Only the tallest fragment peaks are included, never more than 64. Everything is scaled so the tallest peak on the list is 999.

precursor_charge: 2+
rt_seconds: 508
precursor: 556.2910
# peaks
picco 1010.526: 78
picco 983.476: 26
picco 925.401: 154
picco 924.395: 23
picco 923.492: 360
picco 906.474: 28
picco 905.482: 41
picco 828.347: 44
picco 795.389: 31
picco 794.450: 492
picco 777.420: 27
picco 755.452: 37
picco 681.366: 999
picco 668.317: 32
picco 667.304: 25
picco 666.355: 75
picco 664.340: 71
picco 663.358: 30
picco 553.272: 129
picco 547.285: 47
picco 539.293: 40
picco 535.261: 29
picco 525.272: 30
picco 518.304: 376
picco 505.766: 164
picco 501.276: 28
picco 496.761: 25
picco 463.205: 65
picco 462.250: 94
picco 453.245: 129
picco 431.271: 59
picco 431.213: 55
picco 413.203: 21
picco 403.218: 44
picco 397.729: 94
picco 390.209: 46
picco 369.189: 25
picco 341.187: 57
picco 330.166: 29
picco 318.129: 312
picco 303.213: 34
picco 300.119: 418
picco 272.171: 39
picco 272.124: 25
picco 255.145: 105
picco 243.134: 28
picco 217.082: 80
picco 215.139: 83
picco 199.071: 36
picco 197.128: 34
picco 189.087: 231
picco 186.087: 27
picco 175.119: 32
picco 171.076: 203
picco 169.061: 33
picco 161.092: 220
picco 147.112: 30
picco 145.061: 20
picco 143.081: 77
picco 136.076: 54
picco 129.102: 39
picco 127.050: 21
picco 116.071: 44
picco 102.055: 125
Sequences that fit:
1. TSEIYSQRK (0.99)
Chemical formula: C47H78N14O17
Error: +0.5 ppm
Matched intensity: 81%
Bonds covered: 8 of 8
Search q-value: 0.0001
Observed mass: 1110.567 Da
Order not shown by the fragments: none
Peaks accounted for: 102.06 = immonium E; 129.10 = y1-H2O; 136.08 = immonium Y; 147.11 = y1; 161.09 = a2; 171.08 = b2-H2O; 189.09 = b2; 199.07 = SE-H2O internal; 215.14 = EI-CO internal; 217.08 = SE internal; 243.13 = EI internal; 300.12 = b3-H2O; 303.21 = y2; 318.13 = b3; 330.17 = SEI internal; 341.19 = y5++; 397.73 = y6++; 403.22 = a4; 413.20 = b4-H2O; 431.21 = b4; 431.27 = y3; 453.25 = y7-H2O++; 462.25 = y7++; 496.76 = y8-H2O++; 501.28 = y4-NH3; 505.77 = y8++; 518.30 = y4; 535.26 = YSQR internal; 547.29 = precursor-H2O++; 663.36 = y5-H2O; 664.34 = y5-NH3; 681.37 = y5; 777.42 = y6-NH3; 794.45 = y6; 905.48 = y7-H2O; 906.47 = y7-NH3; 923.49 = y7; 1010.53 = y8

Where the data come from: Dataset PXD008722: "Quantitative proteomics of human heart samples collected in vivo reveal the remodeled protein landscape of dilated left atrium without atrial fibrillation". This one is from Homo sapiens. Recorded for this sample: material: right atrium biopsy; clinical group: mitral valve regurgitation; fraction: 5. Cleavage enzyme: trypsin. Fragmentation: HCD; instrument: Q Exactive.